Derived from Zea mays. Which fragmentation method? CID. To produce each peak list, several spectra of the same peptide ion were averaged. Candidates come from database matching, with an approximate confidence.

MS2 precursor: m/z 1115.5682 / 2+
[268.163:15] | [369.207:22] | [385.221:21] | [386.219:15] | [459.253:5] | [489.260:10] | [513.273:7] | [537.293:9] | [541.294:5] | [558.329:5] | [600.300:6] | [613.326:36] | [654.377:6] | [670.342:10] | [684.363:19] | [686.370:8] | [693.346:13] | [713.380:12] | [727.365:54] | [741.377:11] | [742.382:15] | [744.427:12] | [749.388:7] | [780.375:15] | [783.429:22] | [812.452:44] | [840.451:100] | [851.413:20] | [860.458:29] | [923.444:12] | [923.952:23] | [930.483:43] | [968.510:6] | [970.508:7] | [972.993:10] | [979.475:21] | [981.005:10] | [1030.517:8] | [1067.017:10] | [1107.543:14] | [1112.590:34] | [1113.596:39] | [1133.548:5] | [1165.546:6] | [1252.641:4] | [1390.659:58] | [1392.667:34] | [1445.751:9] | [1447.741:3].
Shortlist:
1. VWVLDGGLPQWQASGFNVEK (very strong, 99%)
PTMs: none; Formula: C104H152N26O29; Monoisotopic mass: 2229.1219 Da
Peaks accounted for: 489.260: y4, 693.346: y6 +GF, 780.375: y7 +S, 851.413: y8 +A, 979.475: y9 +Q, 1165.546: y10 +W, 1390.659: y12 +PQ, 923.444: y17(2+), 972.993: y18(2+) +V, 385.221: b3 +VWV, 613.326: b5 +LD, 670.342: b6 +G, 727.365: b7 +G, 840.451: b8 +L, 812.452: a8, 268.163: internal GLP, 923.952: y17(2+) isotope